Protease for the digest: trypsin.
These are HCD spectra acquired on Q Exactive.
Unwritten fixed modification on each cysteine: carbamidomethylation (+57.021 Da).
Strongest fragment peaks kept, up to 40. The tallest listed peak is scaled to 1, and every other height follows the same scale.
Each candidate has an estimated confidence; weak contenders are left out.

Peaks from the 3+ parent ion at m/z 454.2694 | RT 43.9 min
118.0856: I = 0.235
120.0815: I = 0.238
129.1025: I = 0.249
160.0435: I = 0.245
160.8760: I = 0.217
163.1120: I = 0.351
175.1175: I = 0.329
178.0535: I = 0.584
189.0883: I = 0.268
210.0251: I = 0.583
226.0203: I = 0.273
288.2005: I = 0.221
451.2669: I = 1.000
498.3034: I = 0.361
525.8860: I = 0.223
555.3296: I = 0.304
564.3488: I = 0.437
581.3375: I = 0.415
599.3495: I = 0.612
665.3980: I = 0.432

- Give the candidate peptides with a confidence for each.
  VRLETPTIYLR
ID confidence: confident
Other candidates: nothing close

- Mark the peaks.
  y1 at 175.12 | y2 at 288.20 | y3 at 451.27 | b4 at 498.30 | y4 at 564.35 | b5-18 at 581.34 | b5 at 599.35 | y5 at 665.40

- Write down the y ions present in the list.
  y1, y2, y3, y4 and y5.

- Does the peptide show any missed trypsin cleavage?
  Number missed: 1, directly after R2.